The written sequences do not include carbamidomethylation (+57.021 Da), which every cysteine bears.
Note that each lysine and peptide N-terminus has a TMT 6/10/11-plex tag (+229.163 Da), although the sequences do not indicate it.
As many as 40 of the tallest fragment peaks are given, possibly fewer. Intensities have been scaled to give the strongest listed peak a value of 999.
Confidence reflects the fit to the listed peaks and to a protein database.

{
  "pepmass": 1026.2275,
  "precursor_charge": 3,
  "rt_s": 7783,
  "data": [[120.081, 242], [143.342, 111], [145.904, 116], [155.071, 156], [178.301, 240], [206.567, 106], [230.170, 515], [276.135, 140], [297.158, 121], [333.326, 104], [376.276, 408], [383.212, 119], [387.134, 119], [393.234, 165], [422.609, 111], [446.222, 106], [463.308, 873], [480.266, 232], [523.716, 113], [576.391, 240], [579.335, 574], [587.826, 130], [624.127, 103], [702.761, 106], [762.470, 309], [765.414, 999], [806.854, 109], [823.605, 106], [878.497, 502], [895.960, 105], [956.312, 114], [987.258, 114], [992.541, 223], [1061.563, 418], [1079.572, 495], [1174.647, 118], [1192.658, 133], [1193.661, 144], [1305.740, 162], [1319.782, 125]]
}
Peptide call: YSVWIGGSILASLSTFQQM[Oxidation]WISK
Assignment confidence: almost certain, 99%
Modifications: oxidation on M19
Calculated monoisotopic mass: 3075.6509 Da
Mass error: +3.2 ppm
Share of listed intensity explained: 73%
Neutral mass: 3075.661 Da
Stretches of unproven order: A11-M19
Annotation: 120.081: imm F, 230.170: whole tag, 276.135: int FQ, 376.276: y1, 393.234: b1, 463.308: y2, 480.266: b2, 576.391: y3, 579.335: b3, 762.470: y4, 765.414: b4, 878.497: b5, 992.541: b7, 1061.563: b8-18, 1079.572: b8, 1174.647: b9-18, 1192.658: b9, 1193.661: b9+i, 1305.740: b10

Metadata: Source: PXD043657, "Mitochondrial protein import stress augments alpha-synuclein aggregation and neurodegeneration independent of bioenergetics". The analysed material came from Mus musculus. Sample conditions: material: spinal cord, Triton X-100 insoluble fraction; extract: 0.5% Triton X-100 insoluble fraction. Proteins were digested with trypsin. The measurements were made on Orbitrap Fusion Lumos.